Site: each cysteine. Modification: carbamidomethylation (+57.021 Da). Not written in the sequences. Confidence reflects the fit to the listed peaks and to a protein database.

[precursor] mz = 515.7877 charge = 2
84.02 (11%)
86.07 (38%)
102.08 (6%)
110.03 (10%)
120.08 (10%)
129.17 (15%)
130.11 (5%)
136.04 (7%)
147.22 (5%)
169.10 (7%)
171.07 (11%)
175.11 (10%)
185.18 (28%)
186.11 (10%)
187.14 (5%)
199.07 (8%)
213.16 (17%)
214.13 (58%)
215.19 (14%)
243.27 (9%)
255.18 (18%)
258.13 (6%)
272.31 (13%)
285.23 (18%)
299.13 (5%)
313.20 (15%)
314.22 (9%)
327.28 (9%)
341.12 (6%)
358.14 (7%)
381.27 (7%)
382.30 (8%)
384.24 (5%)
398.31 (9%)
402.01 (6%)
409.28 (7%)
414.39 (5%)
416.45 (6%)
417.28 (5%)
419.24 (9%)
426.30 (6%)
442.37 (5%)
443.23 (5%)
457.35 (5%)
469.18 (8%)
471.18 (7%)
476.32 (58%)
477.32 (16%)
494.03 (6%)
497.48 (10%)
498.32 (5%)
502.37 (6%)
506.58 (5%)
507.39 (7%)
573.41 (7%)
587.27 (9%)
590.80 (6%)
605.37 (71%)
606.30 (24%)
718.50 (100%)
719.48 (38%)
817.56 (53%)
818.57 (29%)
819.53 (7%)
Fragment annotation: y(1) +R at 175.11, y(2) +P at 272.31, y(3) +F at 419.24, y(4) +G at 476.32, y(5) +E at 605.37, y(6) +L at 718.50, y(7) +V at 817.56, b(3) +GGV at 214.13, b(4) +V at 313.20, b(5) +L at 426.30, y(2)-NH3 at 255.18, a(4) at 285.23, a(5) at 398.31, L/I immonium at 86.07, F immonium at 120.08, y(4) M+1 at 477.32, y(5) M+1 at 606.30, y(6) M+1 at 719.48, y(7) M+1 at 818.57
Top hit: GGVVLEGFPR
Conf.: 99%
Chemical formula: C47H75N13O13
Error: +0.1 ppm
Source protein: Adenylate kinase superfamily protein (TGME49_258640, S8F768)
Location: 375-384
Protein's organism: Toxoplasma gondii
Measured neutral mass: 1029.561 Da

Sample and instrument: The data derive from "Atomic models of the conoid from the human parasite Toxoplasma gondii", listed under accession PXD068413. The sample originates from Toxoplasma gondii. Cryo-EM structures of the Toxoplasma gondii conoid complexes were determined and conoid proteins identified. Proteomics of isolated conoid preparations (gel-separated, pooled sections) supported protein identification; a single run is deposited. The protein sample was treated with trypsin for digestion. Run on Orbitrap Eclipse. The fragment scans are low resolution (about ±0.5 m/z).